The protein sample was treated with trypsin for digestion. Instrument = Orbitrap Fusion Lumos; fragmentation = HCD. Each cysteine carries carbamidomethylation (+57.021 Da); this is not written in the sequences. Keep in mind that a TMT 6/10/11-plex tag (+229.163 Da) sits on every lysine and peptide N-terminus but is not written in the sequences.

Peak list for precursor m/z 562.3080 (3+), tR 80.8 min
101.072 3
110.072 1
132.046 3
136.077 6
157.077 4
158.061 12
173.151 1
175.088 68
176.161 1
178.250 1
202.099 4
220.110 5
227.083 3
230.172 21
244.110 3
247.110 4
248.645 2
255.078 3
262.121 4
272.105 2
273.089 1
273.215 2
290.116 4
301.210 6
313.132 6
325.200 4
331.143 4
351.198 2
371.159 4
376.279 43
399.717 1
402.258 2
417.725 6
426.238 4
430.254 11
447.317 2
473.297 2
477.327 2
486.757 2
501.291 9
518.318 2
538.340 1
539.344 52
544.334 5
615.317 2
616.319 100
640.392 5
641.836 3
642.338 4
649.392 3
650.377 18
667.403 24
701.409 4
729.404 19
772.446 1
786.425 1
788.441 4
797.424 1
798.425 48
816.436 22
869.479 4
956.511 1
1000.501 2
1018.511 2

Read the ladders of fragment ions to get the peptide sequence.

Precursor: m/z 562.3080; charge: 3+; neutral mass: 1683.902 Da.

For the y series, read from the C-terminus and start from water plus a proton (19.018):
y1 376.279: +357.261 = K(+229.16)
y2 539.344: +163.065 = Y
y3 667.403: +128.059 = Q
y ion 869.479: +202.076 = possibly A + M, or D + S, or T + T (order not shown)
y ion 956.511: +87.032 = S
Remainder from the last y ion to MH+: 728.40 = a stretch of undetermined residues

b ions in order from the N-terminus, measured from a proton (1.007):
b1 301.210: +300.203 = A with the terminal +229.16
b2 430.254: +129.044 = E
b3 501.291: +71.037 = A
b4 616.319: +115.028 = D
b5 729.404: +113.085 = L/I
b6 816.436: +87.032 = S
b ion 1018.511: +202.075 = possibly A + M, or D + S (order not shown)
(MH+ - H2O) less the final b ion: 648.39 = a stretch of undetermined residues

Together the steps give AEADLS(202.075 Da)QYK, with each open stretch written as its mass. L stands for leucine or isoleucine, which have the same mass.

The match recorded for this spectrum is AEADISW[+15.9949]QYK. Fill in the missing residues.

202.075 = W[+15.9949] (calculated 202.074)
The peptide's calculated mass is 1683.887 Da.

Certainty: 90%
Matched peaks: 376.279 y1 | 539.344 y2 | 667.403 y3 | 869.479 y4 | 956.511 y5 | 301.210 b1 | 430.254 b2 | 501.291 b3 | 616.319 b4 | 729.404 b5 | 816.436 b6 | 1018.511 b7 | 649.392 y3-18 | 650.377 y3-17 | 798.425 b6-18 | 1000.501 b7-18 | 273.215 a1 | 402.258 a2 | 473.297 a3 | 701.409 a5 | 788.441 a6 | 262.121 internal SW[+15.9949]-28 | 272.105 internal SW[+15.9949]-18 | 290.116 internal SW[+15.9949] | 331.143 internal W[+15.9949]Q | 101.072 Imm-Q | 136.077 Imm-Y | 230.172 tag ion